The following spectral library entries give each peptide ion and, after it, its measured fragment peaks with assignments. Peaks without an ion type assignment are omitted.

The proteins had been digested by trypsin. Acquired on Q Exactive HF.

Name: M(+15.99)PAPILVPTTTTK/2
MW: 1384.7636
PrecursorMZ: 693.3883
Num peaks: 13
129.102 82 y1-H2O
147.112 12 y1
181.097 78 b2-CH4SO
217.101 13 a2
245.096 72 b2
248.161 12 y2
252.134 73 b3-CH4SO
316.133 46 b3
324.230 43 PIL internal
423.296 19 PILV internal
648.355 100 y6
860.495 17 y8
1070.643 31 y10
Match confidence: secure

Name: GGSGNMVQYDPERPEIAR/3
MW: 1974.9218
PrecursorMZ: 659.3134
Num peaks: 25
127.051 14 GS-H2O internal
136.076 21 immonium Y
145.061 10 GS internal
158.092 10 y1-NH3
172.072 10 GN internal
175.118 52 y1
202.083 11 b3
227.102 8 PE internal
228.134 11 VQ internal
241.094 8 b4-H2O
243.135 9 EI internal
246.091 11 NM internal
259.104 13 b4
356.118 28 b5-NH3
359.240 21 y3
371.224 11 y6^2+
383.203 11 PER internal
475.753 8 y8-NH3^2+
484.269 100 y8^2+
585.342 29 y5
687.344 18 y11^2+
736.877 29 y12^2+
802.391 11 y13^2+
853.444 8 y7-NH3
950.502 14 y8-NH3
Match confidence: secure

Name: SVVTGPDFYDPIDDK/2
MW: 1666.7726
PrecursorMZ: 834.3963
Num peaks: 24
120.081 20 immonium F
129.102 29 y1-H2O
130.087 13 y1-NH3
136.076 53 immonium Y
147.112 13 y1
159.113 72 a2
169.097 34 b2-H2O
187.108 72 b2
201.124 16 VT internal
213.087 27 PD internal
262.140 31 y2
268.165 17 b3-H2O
270.108 19 GPD internal
286.173 9 b3
377.167 39 y3
441.202 19 DPID internal
569.294 9 y5-H2O
587.306 100 y5
638.249 13 PDFYD internal
702.331 16 y6
865.387 14 y7
1012.470 13 y8
1281.579 13 y11
1382.600 13 y12
Match confidence: secure

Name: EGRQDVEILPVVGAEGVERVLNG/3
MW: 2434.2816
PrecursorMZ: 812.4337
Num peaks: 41
129.103 5 VG-CO internal
157.097 7 VG internal
169.134 79 PV-CO internal
173.056 25 y2-NH3
190.083 21 y2
197.129 83 PV internal
211.143 8 LP internal
228.134 17 LN internal
229.118 5 VE internal
286.143 9 y3-NH3
296.197 19 PVV internal
343.166 6 b3
353.219 14 PVVG internal
407.692 5 b7^2+
442.238 6 GVER internal
464.235 9 b8^2+
541.311 5 y5-NH3
558.337 24 y5
586.262 22 b5
685.328 15 b6
687.389 22 y6
786.444 15 y7
796.353 9 b7-H2O
814.369 100 b7
826.447 5 y8-NH3
843.468 70 y8
899.454 15 a8
909.437 8 b8-H2O
927.455 79 b8
955.484 7 y9-NH3
972.509 31 y9
1012.539 30 a9
1022.526 11 b9-H2O
1040.537 98 b9
1043.541 21 y10
1082.569 6 y11-H2O
1083.542 7 y11-NH3
1100.570 75 y11
1199.635 36 y12
1236.651 16 b11
1395.757 36 y14
Match confidence: secure

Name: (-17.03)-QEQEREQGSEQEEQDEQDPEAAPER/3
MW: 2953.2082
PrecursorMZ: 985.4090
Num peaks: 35
175.119 33 y1
199.108 10 PE-CO internal
213.088 5 a2
217.081 7 SE internal
227.066 5 DE-H2O internal
227.102 21 PE internal
240.098 17 EQ-H2O internal
241.081 13 b2
244.093 6 QD internal
245.077 8 DE internal
258.108 13 EQ internal
298.138 12 PEA internal
342.130 7 DPE internal
355.125 12 EQD-H2O internal
369.139 12 b3
373.133 6 EQD internal
384.188 14 y3-NH3
387.149 5 EQE internal
401.214 85 y3
472.251 40 y4
543.286 31 y5
672.326 9 y6
769.383 100 y7
783.328 11 b6
883.381 6 a7
884.407 20 y8
911.378 18 b7
968.402 8 b8
1012.454 9 y9
1055.428 11 b9
1184.473 14 b10
1256.526 9 y11
1312.522 10 b11
1441.560 12 b12
1570.596 9 b13
Match confidence: secure